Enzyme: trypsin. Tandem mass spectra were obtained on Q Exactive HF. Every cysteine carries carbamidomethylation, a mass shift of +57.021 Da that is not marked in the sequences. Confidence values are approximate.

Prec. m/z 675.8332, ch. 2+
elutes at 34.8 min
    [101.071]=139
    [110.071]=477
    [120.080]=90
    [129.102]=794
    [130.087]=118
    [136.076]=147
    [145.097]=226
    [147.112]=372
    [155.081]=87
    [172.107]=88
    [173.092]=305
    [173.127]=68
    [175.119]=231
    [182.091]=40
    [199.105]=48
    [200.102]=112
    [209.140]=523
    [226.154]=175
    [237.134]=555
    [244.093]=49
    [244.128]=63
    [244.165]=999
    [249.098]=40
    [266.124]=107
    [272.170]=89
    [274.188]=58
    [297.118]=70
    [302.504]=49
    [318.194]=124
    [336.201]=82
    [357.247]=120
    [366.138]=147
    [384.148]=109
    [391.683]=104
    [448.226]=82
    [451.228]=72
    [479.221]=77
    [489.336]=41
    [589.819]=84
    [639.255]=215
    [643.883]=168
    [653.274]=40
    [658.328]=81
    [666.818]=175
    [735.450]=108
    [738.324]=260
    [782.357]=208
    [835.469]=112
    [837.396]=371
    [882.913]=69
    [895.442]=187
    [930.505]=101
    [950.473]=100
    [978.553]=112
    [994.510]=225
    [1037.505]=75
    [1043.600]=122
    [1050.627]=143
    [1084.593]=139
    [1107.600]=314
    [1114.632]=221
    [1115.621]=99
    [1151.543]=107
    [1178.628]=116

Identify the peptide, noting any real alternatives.
QANSIVVSCNMK
Match probability: 90%

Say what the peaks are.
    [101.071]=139 a1+
    [110.071]=477 ?
    [120.080]=90 ?
    [129.102]=794 y1-H2O+
    [130.087]=118 y1-NH3+
    [136.076]=147 ?
    [145.097]=226 ?
    [147.112]=372 y1+
    [155.081]=87 ?
    [172.107]=88 a2+
    [173.092]=305 ?
    [173.127]=68 ?
    [175.119]=231 ?
    [182.091]=40 b2-H2O+
    [199.105]=48 ?
    [200.102]=112 b2+
    [209.140]=523 ?
    [226.154]=175 ?
    [237.134]=555 ?
    [244.093]=49 ?
    [244.128]=63 ?
    [244.165]=999 ?
    [249.098]=40 ?
    [266.124]=107 ?
    [272.170]=89 ?
    [274.188]=58 ?
    [297.118]=70 b3-NH3+
    [302.504]=49 ?
    [318.194]=124 ?
    [336.201]=82 ?
    [357.247]=120 ?
    [366.138]=147 ?
    [384.148]=109 b4-NH3+
    [391.683]=104 ?
    [448.226]=82 ?
    [451.228]=72 ?
    [479.221]=77 ?
    [489.336]=41 ?
    [589.819]=84 ?
    [639.255]=215 y5+
    [643.883]=168 ?
    [653.274]=40 ?
    [658.328]=81 ?
    [666.818]=175 parent-H2O++
    [735.450]=108 ?
    [738.324]=260 y6+
    [782.357]=208 ?
    [835.469]=112 ?
    [837.396]=371 y7+
    [882.913]=69 ?
    [895.442]=187 ?
    [930.505]=101 ?
    [950.473]=100 y8+
    [978.553]=112 ?
    [994.510]=225 ?
    [1037.505]=75 y9+
    [1043.600]=122 ?
    [1050.627]=143 ?
    [1084.593]=139 ?
    [1107.600]=314 ?
    [1114.632]=221 ?
    [1115.621]=99 ?
    [1151.543]=107 y10+
    [1178.628]=116 ?
Another precursor seems to contribute: HVVQNGM[Oxidation]IVIPK (2+, m/z 675.88): b2+ 237.134, y2+ 244.165, b3+ 336.201, y3+ 357.247, b7+ 782.357, b8+ 895.442, b9+ 994.510